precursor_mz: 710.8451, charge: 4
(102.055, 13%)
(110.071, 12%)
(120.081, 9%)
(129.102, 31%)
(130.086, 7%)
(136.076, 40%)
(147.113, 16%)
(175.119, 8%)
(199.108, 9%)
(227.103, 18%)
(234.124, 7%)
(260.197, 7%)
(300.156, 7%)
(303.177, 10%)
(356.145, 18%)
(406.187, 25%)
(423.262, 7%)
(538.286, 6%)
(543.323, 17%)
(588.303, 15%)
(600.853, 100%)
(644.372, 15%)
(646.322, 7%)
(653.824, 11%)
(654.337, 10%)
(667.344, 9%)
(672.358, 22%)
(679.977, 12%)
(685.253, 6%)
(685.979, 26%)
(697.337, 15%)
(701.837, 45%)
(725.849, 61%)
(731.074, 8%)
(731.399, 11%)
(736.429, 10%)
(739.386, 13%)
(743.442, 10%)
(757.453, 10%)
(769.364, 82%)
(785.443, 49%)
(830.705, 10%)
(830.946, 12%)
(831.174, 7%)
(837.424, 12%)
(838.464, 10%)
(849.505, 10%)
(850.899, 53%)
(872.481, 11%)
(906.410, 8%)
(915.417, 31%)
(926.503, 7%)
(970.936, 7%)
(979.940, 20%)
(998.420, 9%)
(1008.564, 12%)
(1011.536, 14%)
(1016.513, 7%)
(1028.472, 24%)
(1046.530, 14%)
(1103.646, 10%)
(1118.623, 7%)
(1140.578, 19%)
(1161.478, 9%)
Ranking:
1) KVSVEELPEEYSGSMTLGRNLDGC(pam)R - 70%
Identified fragments: 175.119 y1, 406.187 y3, 588.303 y10^2, 653.824 y11^2, 697.337 y12^2, 725.849 y13^2, 769.364 y14^2, 850.899 y15^2, 915.417 y16^2, 979.940 y17^2, 1028.472 y18^2, 685.979 y18^3, 672.358 b6, 785.443 b7, 1011.536 b9, 1140.578 b10, 906.410 y16-H2O^2, 970.936 y17-H2O^2, 199.108 int(PE-CO), 227.103 int(PE), 356.145 int(PEE), 102.055 E immonium, 136.076 Y immonium

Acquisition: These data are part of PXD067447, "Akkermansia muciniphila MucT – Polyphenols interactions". The sample is from Akkermansia muciniphila ATCC BAA-835. The sample: strain: MucT (ATCC BAA-835); material: cells; medium: basal medium; treatment: vehicle control; time: 21 h. The digestion used trypsin. The spectra come from Orbitrap Exploris 480, and fragmentation was by HCD.